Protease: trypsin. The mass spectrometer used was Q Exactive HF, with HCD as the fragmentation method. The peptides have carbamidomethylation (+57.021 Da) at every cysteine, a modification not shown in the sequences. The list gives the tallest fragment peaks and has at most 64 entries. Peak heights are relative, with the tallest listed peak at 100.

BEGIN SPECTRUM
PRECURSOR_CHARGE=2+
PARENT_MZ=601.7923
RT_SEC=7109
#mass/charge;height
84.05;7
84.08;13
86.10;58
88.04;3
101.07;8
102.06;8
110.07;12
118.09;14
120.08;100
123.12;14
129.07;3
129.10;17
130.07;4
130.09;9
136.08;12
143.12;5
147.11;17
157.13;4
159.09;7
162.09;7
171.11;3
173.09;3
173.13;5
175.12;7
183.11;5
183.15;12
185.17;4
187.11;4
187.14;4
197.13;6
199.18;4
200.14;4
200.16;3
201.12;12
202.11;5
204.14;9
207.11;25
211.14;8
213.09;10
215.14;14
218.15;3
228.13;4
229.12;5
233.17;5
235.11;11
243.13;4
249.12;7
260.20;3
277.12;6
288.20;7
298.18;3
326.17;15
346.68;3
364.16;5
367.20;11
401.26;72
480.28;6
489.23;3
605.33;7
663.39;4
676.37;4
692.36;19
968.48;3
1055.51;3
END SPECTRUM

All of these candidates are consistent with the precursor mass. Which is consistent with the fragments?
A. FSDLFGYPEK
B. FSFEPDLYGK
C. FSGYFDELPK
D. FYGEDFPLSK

B
Matches (b and y ions) = 4 for A, 9 for B, 4 for C and 2 for D.

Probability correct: 0.99
Labelled peaks:
imm(E-H2O): 84.05
imm(K-NH3): 84.08
imm(L/I): 86.10
imm(D): 88.04
imm(E): 102.06
imm(F): 120.08
y1-H2O: 129.10
y1-NH3: 130.09
imm(Y): 136.08
y1: 147.11
y2-NH3: 187.11
int DL-CO: 201.12
y2: 204.14
a2: 207.11
int PD: 213.09
int DL: 229.12
b2: 235.11
int FE-CO: 249.12
int FE: 277.12
int PDL: 326.17
y6²⁺: 346.68
b3-H2O: 364.16
y3: 367.20
y4: 480.28
int PDLY: 489.23
y6: 692.36
y8: 968.48
y9: 1055.51